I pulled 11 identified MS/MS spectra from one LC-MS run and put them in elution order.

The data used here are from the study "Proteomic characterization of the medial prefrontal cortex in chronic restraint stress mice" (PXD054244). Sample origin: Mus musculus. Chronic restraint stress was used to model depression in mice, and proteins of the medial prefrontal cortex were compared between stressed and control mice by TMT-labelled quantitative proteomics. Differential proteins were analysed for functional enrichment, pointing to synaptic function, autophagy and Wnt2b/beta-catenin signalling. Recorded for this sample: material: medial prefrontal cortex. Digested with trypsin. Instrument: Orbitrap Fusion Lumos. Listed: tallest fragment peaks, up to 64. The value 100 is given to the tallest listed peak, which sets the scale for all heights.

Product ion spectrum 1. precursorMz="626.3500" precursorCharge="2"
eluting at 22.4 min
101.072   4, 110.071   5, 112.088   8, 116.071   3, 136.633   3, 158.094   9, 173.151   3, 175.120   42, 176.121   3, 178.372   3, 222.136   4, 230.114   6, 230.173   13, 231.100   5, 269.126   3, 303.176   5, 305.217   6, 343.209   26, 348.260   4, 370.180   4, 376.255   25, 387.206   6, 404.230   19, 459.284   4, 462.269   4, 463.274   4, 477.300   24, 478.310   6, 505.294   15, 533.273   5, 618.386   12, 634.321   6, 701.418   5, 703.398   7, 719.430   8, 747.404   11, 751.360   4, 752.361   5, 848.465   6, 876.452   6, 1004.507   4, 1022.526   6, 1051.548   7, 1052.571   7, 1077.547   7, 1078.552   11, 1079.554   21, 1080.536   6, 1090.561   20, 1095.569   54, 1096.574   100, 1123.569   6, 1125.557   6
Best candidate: [+304.2071]-AEITETQR (confidence 0.99)
Fragment ions: 175.12 (y1 +R), 303.18 (y2 +Q), 404.23 (y3 +T), 533.27 (y4 +E), 634.32 (y5 +T), 747.40 (y6 +I), 876.45 (y7 +E), 376.26 (b1 +[+304.2071]-A), 505.29 (b2 +E), 618.39 (b3 +I), 719.43 (b4 +T), 848.47 (b5 +E), 158.09 (y1-17), 387.21 (y3-17), 701.42 (b4-18), 348.26 (a1), 477.30 (a2), 101.07 (imm Q), 112.09 (imm R-17), 305.22 (whole tag), 176.12 (y1+i)

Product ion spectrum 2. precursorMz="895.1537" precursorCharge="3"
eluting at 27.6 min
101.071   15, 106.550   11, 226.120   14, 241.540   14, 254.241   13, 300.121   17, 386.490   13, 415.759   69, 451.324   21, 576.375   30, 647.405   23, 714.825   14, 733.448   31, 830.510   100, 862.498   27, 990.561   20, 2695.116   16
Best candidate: [+304.2071]-SLAASGAQQPDSPGGPQPPGQK[+304.2071] (confidence 0.90)
Fragment ions: 451.32 (y1 +K[+304.2071]), 733.45 (y4 +PGQ), 830.51 (y5 +P), 415.76 (y5(2+)), 576.38 (b3 +[+304.2071]-SLA), 647.41 (b4 +A), 862.50 (b7 +SGA), 990.56 (b8 +Q), 226.12 (int QP), 300.12 (int PDS), 101.07 (imm Q)

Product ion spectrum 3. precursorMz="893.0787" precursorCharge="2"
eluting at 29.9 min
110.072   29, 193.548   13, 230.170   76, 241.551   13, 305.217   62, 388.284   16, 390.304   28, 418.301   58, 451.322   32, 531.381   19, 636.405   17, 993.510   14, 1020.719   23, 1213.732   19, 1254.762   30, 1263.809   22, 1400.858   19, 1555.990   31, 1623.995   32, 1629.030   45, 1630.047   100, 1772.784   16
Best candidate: [+304.2071]-LLGK[+304.2071]ENAK[+304.2071] (confidence 0.99)
Fragment ions: 451.32 (y1 +K[+304.2071]), 636.41 (y3 +NA), 1254.76 (y6 +GK[+304.2071]E), 418.30 (b1 +[+304.2071]-L), 531.38 (b2 +L), 1020.72 (b4 +GK[+304.2071]), 1263.81 (b6 +EN), 390.30 (a1), 305.22 (whole tag)

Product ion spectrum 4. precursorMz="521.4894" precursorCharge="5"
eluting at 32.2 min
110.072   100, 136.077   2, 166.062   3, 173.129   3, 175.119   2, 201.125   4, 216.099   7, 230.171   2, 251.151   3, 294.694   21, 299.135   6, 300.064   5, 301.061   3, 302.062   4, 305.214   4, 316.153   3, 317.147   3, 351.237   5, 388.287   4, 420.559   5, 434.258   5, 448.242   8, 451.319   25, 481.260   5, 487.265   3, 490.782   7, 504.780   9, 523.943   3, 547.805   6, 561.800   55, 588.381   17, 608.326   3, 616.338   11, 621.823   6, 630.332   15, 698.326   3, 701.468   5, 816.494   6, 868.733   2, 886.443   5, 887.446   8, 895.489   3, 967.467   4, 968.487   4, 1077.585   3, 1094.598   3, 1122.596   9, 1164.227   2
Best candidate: [+304.2071]-RMESSINHISQTVDIHK[+304.2071] (confidence 0.90)
Fragment ions: 451.32 (y1 +K[+304.2071]), 588.38 (y2 +H), 294.69 (y2(2+)), 701.47 (y3 +I), 351.24 (y3(2+)), 816.49 (y4 +D), 448.24 (b5(2+)), 504.78 (b6(2+) +I), 1122.60 (b7 +N), 561.80 (b7(2+)), 630.33 (b8(2+) +H), 420.56 (b8(3+)), 487.27 (b10(3+) +IS), 621.82 (b8-17(2+)), 1094.60 (a7), 173.13 (int SI-28), 201.13 (int SI), 216.10 (int SQ), 251.15 (int HI), 299.14 (int SQT-18), 316.15 (int TVD), 317.15 (int SQT), 110.07 (imm H), 305.21 (whole tag)

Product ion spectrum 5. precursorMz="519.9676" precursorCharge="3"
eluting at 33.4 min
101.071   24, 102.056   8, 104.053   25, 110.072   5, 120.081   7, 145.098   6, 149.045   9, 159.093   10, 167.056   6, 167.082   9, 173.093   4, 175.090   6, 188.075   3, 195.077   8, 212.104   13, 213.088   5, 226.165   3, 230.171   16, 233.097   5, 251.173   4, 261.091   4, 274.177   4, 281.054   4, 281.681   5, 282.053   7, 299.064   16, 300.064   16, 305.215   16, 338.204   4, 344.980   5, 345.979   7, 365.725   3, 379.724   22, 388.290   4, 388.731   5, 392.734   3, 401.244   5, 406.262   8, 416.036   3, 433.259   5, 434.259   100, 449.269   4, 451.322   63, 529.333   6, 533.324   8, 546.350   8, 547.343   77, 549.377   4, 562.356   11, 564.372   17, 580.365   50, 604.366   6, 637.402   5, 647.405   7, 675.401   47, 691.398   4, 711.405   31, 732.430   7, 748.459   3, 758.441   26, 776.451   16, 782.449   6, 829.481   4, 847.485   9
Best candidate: [+304.2071]-ELQTAMEK[+304.2071] (confidence 0.99)
Fragment ions: 451.32 (y1 +K[+304.2071]), 226.17 (y1(2+)), 580.37 (y2 +E), 711.41 (y3 +M), 782.45 (y4 +A), 434.26 (b1 +[+304.2071]-E), 547.34 (b2 +L), 675.40 (b3 +Q), 776.45 (b4 +T), 847.49 (b5 +A), 562.36 (y2-18), 281.68 (y2-18(2+)), 529.33 (b2-18), 758.44 (b4-18), 829.48 (b5-18), 406.26 (a1), 647.41 (a3), 748.46 (a4), 145.10 (int TA-28), 173.09 (int TA), 233.10 (int ME-28), 261.09 (int ME), 101.07 (imm Q), 102.06 (imm E), 104.05 (imm M), 305.22 (whole tag)

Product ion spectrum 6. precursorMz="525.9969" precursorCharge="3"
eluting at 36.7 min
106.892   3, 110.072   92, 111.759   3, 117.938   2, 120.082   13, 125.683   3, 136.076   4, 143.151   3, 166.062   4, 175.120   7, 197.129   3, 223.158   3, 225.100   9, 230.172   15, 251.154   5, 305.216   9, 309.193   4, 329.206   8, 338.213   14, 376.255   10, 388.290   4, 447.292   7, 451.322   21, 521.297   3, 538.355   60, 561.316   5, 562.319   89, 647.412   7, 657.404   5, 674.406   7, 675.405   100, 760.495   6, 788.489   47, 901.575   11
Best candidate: [+304.2071]-AADLLLHSK[+304.2071] (confidence 0.99)
Fragment ions: 451.32 (y1 +K[+304.2071]), 538.36 (y2 +S), 338.21 (y3(2+) +H), 376.26 (b1 +[+304.2071]-A), 447.29 (b2 +A), 562.32 (b3 +D), 675.41 (b4 +L), 788.49 (b5 +L), 901.58 (b6 +L), 657.40 (y3-18), 329.21 (y3-18(2+)), 647.41 (a4), 760.50 (a5), 223.16 (int LH-28), 225.10 (int HS), 251.15 (int LH), 110.07 (imm H), 305.22 (whole tag)

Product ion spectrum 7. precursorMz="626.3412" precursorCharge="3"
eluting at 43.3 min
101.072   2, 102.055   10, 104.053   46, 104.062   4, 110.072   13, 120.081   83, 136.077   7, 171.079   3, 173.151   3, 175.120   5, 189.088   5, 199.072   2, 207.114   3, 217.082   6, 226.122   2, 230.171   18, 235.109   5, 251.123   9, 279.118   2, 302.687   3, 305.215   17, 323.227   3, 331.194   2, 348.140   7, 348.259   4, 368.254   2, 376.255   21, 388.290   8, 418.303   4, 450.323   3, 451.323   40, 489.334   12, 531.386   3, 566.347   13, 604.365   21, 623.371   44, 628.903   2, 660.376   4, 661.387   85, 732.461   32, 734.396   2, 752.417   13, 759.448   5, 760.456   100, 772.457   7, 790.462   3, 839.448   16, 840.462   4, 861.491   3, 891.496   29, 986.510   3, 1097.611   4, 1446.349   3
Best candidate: [+304.2071]-AIDGVMFSEGDK[+304.2071] (confidence 0.99)
Fragment ions: 451.32 (y1 +K[+304.2071]), 566.35 (y2 +D), 623.37 (y3 +G), 752.42 (y4 +E), 839.45 (y5 +S), 986.51 (y6 +F), 376.26 (b1 +[+304.2071]-A), 489.33 (b2 +I), 604.37 (b3 +D), 661.39 (b4 +G), 760.46 (b5 +V), 891.50 (b6 +M), 734.40 (y4-18), 348.26 (a1), 732.46 (a5), 189.09 (int SE-28), 199.07 (int SE-18), 207.11 (int FS-28), 217.08 (int SE), 235.11 (int FS), 251.12 (int MF-28), 279.12 (int MF), 102.06 (imm E), 104.05 (imm M), 120.08 (imm F), 305.22 (whole tag)

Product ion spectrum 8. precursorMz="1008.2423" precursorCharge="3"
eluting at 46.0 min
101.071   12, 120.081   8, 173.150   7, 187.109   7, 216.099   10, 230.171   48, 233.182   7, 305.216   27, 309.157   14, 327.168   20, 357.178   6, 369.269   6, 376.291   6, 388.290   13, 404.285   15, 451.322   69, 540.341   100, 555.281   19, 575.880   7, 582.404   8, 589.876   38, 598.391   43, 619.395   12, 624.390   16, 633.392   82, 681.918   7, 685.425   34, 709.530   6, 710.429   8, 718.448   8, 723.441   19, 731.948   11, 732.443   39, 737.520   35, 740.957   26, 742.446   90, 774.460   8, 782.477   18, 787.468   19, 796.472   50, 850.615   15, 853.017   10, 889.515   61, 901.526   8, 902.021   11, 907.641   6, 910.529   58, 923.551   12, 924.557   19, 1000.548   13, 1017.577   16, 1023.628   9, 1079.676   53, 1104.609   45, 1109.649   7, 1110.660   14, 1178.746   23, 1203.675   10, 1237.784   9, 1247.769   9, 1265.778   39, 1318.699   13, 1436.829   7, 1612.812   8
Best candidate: [+304.2071]-K[+304.2071]LGGDVSPTQIDVSQFGSFK[+304.2071] (confidence 0.99)
Fragment ions: 451.32 (y1 +K[+304.2071]), 598.39 (y2 +F), 685.43 (y3 +S), 742.45 (y4 +G), 889.52 (y5 +F), 1017.58 (y6 +Q), 1104.61 (y7 +S), 1203.68 (y8 +V), 1318.70 (y9 +D), 737.52 (b1 +[+304.2071]-K[+304.2071]), 1079.68 (b5), 540.34 (b5(2+)), 1178.75 (b6 +V), 589.88 (b6(2+)), 1265.78 (b7 +S), 633.39 (b7(2+)), 681.92 (b8(2+) +P), 732.44 (b9(2+) +T), 796.47 (b10(2+) +Q), 853.02 (b11(2+) +I), 910.53 (b12(2+) +D), 1000.55 (y6-17), 1247.77 (b7-18), 624.39 (b7-18(2+)), 723.44 (b9-18(2+)), 787.47 (b10-18(2+)), 901.53 (b12-18(2+)), 902.02 (b12-17(2+)), 709.53 (a1), 1237.78 (a7), 187.11 (int VS), 216.10 (int SQ), 309.16 (int PTQ-18), 327.17 (int PTQ), 357.18 (int QID), 555.28 (int PTQID), 101.07 (imm Q), 120.08 (imm F), 305.22 (whole tag)

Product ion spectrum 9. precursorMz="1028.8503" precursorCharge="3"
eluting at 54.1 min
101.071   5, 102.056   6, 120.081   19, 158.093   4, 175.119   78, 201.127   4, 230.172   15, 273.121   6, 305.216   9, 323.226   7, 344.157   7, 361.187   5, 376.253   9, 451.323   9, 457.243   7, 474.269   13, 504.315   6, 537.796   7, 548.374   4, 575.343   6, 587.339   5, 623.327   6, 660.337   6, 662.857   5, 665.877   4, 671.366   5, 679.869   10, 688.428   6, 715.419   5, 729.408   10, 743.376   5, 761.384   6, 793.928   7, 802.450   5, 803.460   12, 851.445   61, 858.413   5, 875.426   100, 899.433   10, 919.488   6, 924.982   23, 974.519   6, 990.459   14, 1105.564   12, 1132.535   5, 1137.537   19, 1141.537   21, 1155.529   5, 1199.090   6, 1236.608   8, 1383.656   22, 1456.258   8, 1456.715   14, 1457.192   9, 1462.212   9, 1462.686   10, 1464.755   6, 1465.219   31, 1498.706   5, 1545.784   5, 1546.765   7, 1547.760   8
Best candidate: [+304.2071]-AQALDRDGNLVEDFVFDGGTGEIADR (confidence 0.99)
Fragment ions: 175.12 (y1 +R), 361.19 (y3 +AD), 474.27 (y4 +I), 660.34 (y6 +GE), 761.38 (y7 +T), 875.43 (y9 +GG), 990.46 (y10 +D), 1137.54 (y11 +F), 1236.61 (y12 +V), 1383.66 (y13 +F), 1498.71 (y14 +D), 1141.54 (y21(2+)), 376.25 (b1 +[+304.2071]-A), 504.32 (b2 +Q), 575.34 (b3 +A), 688.43 (b4 +L), 803.46 (b5 +D), 537.80 (b7(2+) +RD), 623.33 (b9(2+) +GN), 679.87 (b10(2+) +L), 729.41 (b11(2+) +V), 793.93 (b12(2+) +E), 851.45 (b13(2+) +D), 924.98 (b14(2+) +F), 974.52 (b15(2+) +V), 1105.56 (b17(2+) +FD), 158.09 (y1-17), 273.12 (y2-17), 344.16 (y3-17), 457.24 (y4-17), 743.38 (y7-18), 1132.54 (y21-18(2+)), 671.37 (b10-17(2+)), 101.07 (imm Q), 102.06 (imm E), 120.08 (imm F), 305.22 (whole tag)

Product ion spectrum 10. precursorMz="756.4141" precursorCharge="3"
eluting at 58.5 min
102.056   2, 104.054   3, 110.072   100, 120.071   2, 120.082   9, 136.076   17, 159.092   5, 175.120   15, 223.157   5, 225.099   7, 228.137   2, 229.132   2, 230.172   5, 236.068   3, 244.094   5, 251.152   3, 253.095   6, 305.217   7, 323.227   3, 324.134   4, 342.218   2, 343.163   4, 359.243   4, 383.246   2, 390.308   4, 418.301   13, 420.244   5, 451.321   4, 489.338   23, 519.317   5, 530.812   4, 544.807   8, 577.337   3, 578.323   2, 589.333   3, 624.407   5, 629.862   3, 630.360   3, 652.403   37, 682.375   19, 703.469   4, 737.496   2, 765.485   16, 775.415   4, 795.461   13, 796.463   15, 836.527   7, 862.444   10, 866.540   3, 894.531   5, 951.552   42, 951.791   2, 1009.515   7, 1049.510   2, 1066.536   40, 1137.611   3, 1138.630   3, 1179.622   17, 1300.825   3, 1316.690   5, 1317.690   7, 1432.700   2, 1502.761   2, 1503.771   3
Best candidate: [+304.2071]-LAYIADHLGFSWTELAR (confidence 0.99)
Fragment ions: 175.12 (y1 +R), 359.24 (y3 +LA), 589.33 (y5 +TE), 775.42 (y6 +W), 862.44 (y7 +S), 1009.52 (y8 +F), 1066.54 (y9 +G), 1179.62 (y10 +L), 1316.69 (y11 +H), 418.30 (b1 +[+304.2071]-L), 489.34 (b2 +A), 652.40 (b3 +Y), 765.49 (b4 +I), 836.53 (b5 +A), 951.55 (b6 +D), 544.81 (b7(2+) +H), 629.86 (b9(2+) +LG), 229.13 (y2-17), 342.22 (y3-17), 1049.51 (y9-17), 390.31 (a1), 624.41 (a3), 737.50 (a4), 223.16 (int HL-28), 225.10 (int DH-28), 251.15 (int HL), 253.10 (int DH), 324.13 (int ADH), 102.06 (imm E), 110.07 (imm H), 120.08 (imm F), 136.08 (imm Y), 159.09 (imm W), 305.22 (whole tag), 630.36 (b9(2+)+i), 1317.69 (y11+i)

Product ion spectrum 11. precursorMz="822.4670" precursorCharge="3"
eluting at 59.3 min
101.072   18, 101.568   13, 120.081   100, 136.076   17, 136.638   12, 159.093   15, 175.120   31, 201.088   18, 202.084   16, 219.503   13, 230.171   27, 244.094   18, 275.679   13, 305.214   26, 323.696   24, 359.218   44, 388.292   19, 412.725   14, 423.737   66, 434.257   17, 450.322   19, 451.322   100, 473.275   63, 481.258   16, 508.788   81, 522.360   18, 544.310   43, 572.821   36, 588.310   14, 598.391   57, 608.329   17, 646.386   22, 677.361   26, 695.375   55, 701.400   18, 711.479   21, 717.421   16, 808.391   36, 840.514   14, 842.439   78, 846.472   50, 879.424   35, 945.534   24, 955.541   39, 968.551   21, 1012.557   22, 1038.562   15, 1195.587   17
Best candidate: [+304.2071]-AAQAAEVAAGALVAGAADMAK[+304.2071] (confidence 0.90)
Fragment ions: 451.32 (y1 +K[+304.2071]), 522.36 (y2 +A), 1038.56 (y8), 646.39 (b4), 717.42 (b5 +A), 846.47 (b6 +E), 945.53 (b7 +V), 101.07 (imm Q), 305.21 (whole tag)